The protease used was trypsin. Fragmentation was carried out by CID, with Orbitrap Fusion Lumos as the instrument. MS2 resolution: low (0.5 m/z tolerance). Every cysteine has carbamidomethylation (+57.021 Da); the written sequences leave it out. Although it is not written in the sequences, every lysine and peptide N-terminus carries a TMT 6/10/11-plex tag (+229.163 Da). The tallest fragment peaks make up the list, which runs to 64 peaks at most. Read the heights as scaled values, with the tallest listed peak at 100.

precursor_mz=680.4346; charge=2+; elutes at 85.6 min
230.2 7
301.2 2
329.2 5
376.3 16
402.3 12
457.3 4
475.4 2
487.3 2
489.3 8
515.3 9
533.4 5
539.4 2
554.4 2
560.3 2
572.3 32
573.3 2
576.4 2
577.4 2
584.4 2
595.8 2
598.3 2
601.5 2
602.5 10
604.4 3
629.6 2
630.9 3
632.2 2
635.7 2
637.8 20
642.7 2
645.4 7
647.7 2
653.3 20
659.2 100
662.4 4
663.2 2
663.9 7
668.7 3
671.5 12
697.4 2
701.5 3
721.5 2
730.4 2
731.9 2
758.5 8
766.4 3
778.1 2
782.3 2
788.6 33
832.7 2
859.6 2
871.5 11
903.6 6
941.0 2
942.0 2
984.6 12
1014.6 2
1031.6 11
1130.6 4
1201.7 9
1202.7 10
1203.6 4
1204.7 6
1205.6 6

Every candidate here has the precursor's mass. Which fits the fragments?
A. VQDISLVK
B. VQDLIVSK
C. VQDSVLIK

C
b and y ions matched in the spectrum: 9 for A, 8 for B and 14 for C.

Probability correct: 0.99
Interpreted peaks:
mz,ion
376.3,y1 +K
489.3,y2 +I
602.5,y3 +L
701.5,y4 +V
788.6,y5 +S
903.6,y6 +D
1031.6,y7 +Q
329.2,b1 +V
457.3,b2 +Q
572.3,b3 +D
659.2,b4 +S
758.5,b5 +V
871.5,b6 +L
984.6,b7 +I
584.4,y3-H2O
1014.6,y7-NH3
301.2,a1
671.5,prec-H2O 2+
573.3,b3 13C